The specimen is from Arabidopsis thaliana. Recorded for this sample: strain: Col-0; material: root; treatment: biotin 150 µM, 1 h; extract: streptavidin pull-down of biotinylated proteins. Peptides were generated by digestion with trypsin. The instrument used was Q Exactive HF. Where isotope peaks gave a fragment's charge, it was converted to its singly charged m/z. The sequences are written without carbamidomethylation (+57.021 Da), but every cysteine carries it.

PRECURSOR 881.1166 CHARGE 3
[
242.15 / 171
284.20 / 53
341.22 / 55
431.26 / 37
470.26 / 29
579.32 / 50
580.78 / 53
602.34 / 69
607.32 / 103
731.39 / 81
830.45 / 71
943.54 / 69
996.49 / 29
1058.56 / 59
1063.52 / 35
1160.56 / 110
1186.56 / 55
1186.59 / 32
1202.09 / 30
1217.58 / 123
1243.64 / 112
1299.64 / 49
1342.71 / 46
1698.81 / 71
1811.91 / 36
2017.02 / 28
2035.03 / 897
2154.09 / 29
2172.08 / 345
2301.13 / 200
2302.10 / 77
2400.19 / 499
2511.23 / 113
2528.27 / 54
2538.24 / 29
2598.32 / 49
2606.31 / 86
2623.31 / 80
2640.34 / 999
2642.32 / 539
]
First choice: LQVEHPVTEMIVGQDLVEWQIR, carrying a sodium ion in place of a proton (+21.982 Da) at an undetermined site
How sure: good
Other candidates: none close
Neutral mass: 2640.328 Da
Ions assigned:
y17	2035.03
y20	2400.19
y18	2172.08
y19	2301.13
b2	242.15
y21-NH3	2511.23
y10	1243.64
b5	607.32
y5	731.39
b15	1698.81
y6	830.45
y7	943.54
y4	602.34
y8	1058.56
b3	341.22
b10	1186.56
y21	2528.27
a5	579.32
b11	1299.64
y11	1342.71
b16	1811.91
b4	470.26
y18-H2O	2154.09
y17-H2O	2017.02